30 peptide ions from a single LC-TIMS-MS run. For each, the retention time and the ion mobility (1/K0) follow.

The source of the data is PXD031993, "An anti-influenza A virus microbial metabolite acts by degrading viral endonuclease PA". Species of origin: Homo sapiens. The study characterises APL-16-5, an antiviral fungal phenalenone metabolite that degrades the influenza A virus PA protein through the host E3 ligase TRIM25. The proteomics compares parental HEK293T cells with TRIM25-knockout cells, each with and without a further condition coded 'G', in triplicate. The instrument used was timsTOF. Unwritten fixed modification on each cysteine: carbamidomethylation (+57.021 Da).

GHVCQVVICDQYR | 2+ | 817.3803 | 24.3 min | 1.047
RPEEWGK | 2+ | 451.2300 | 7.5 min | 0.820
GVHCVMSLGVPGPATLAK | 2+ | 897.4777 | 50.2 min | 1.153
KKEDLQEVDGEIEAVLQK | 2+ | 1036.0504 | 55.6 min | 1.194
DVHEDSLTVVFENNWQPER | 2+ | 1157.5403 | 65.6 min | 1.259
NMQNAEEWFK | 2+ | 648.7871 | 44.8 min | 0.952
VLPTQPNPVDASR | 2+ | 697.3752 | 26.8 min | 0.992
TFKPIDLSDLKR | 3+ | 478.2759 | 41.1 min | 0.807
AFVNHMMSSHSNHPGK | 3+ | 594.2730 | 8.6 min | 0.845
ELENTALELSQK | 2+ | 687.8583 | 35.7 min | 0.985
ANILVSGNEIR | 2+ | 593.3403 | 34.2 min | 0.924
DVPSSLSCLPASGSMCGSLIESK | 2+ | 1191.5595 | 62.4 min | 1.276
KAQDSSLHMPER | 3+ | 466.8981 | 10.3 min | 0.817
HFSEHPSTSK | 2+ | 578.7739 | 6.4 min | 0.897
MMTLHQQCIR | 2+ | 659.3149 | 19.0 min | 0.983
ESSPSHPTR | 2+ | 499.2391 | 5.3 min | 0.808
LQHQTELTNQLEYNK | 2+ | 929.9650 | 24.4 min | 1.132
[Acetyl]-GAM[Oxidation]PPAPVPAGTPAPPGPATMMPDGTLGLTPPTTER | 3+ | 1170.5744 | 70.7 min | 1.085
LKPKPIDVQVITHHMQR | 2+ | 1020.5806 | 27.6 min | 1.198
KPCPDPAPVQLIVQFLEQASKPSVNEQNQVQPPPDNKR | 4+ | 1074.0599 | 85.8 min | 1.193
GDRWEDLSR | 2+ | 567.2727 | 19.7 min | 0.891
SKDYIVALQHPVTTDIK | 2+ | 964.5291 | 39.0 min | 1.184
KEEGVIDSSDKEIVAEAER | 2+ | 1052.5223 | 29.3 min | 1.210
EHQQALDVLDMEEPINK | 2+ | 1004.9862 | 51.2 min | 1.182
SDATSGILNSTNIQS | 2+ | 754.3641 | 43.0 min | 1.032
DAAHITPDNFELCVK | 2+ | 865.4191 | 49.9 min | 1.098
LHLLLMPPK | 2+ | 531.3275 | 37.7 min | 0.868
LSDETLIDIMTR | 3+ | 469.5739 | 43.3 min | 0.816
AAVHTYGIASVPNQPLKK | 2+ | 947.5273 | 27.7 min | 1.203
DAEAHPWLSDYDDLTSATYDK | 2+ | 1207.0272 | 59.9 min | 1.281